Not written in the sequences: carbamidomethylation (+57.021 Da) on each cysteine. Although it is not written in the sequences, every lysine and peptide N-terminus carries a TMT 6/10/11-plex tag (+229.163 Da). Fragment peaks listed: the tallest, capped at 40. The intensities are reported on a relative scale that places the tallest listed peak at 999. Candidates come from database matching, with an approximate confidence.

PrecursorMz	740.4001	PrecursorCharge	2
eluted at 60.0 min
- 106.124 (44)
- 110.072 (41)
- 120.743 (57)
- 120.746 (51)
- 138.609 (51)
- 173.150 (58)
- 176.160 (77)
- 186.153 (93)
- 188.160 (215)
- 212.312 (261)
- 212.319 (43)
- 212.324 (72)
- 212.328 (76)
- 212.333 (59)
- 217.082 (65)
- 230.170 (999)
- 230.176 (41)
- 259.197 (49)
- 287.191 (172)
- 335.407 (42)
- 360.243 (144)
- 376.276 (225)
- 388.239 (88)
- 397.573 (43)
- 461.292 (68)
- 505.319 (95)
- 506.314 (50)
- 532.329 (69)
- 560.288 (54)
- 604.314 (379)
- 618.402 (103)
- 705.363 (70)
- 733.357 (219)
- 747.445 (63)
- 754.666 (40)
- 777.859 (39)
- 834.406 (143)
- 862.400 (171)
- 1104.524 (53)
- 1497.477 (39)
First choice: GTTDEELEK
Certainty: almost certain
Mods: only the fixed ones
Formula: C57[13C]8H108N12[15N]2O24
Monoisotopic mass: 1478.7870 Da
Precursor mass error: -0.9 ppm
Cleavages seen: 7 of 8
Protein: Cullin-4A (Cul4, Q5BI50)
Species: Drosophila melanogaster
Ion assignments: {"376.276": "y(1)+", "505.319": "y(2)+", "618.402": "y(3)+", "747.445": "y(4)+", "287.191": "b(1)+", "388.239": "b(2)+", "604.314": "b(4)+", "733.357": "b(5)+", "862.400": "b(6)+", "1104.524": "b(8)+", "259.197": "a(1)+", "360.243": "a(2)+", "461.292": "a(3)+", "705.363": "a(5)+", "834.406": "a(6)+", "230.170": "cleaved tag"}

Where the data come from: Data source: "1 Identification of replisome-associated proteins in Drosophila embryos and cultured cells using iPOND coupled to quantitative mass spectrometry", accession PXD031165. The sample originates from Drosophila melanogaster. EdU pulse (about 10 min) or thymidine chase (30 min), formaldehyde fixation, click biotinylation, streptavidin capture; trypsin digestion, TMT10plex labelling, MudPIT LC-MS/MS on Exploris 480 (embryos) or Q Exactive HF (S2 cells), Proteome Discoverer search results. Sample details: material: whole embryos; time: 3-5 h after egg laying (post-MZT); extract: iPOND streptavidin pull-down of EdU-labelled nascent chromatin; multiplexed conditions: EdU pulse and thymidine chase replicates. Proteolysis: trypsin. The experiment used HCD for fragmentation.